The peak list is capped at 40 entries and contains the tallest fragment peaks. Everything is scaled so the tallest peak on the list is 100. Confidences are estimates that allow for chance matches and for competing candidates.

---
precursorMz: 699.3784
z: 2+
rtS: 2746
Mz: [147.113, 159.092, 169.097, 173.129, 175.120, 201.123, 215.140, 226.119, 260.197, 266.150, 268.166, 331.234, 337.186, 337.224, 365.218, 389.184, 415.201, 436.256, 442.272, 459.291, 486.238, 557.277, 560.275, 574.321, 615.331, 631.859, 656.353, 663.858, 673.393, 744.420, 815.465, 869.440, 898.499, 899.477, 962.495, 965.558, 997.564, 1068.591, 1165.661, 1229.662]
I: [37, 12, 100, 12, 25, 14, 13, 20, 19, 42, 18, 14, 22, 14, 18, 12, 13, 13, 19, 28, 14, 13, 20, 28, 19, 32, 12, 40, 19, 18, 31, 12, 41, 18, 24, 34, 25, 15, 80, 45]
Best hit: APPAVM[Oxidation]AAVDQALK
P(correct): 0.99
Modified residues: oxidation on M6; Calculated monoisotopic mass: 1396.7384 Da; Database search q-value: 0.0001; From protein: Peroxisomal 2,4-dienoyl-CoA reductase [(3E)-enoyl-CoA-producing] (DECR2, Q9NUI1); Protein positions: 89-102; Neutral mass: 1396.742 Da; Residues whose order the peaks leave open: none
Annotated peaks: 147.11 y1, 260.20 y2, 331.23 y3, 459.29 y4, 574.32 y5, 673.39 y6, 744.42 y7, 815.47 y8, 962.50 y9, 1229.66 y12, 615.33 y12^2, 663.86 y13^2, 169.10 b2, 266.15 b3, 337.19 b4, 436.26 b5, 442.27 y4-NH3, 656.35 y6-NH3, 898.50 y9-CH4SO, 997.56 y10-CH4SO, 1165.66 y12-CH4SO, 631.86 y13-CH4SO^2, 268.17 internal-PAV, 365.22 internal-PPAV, 389.18 internal-AVM[Oxidation]A, 415.20 internal-PAVM[Oxidation], 486.24 internal-PAVM[Oxidation]A, 557.28 internal-PAVM[Oxidation]AA

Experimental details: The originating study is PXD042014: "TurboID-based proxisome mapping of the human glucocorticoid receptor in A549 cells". The sample is from Homo sapiens. Experimental condition: strain: A549; material: cells; extract: streptavidin pull-down of biotinylated proteins. Enzyme: trypsin. The peptide ions were fragmented by HCD; the mass spectrometer was Q Exactive HF.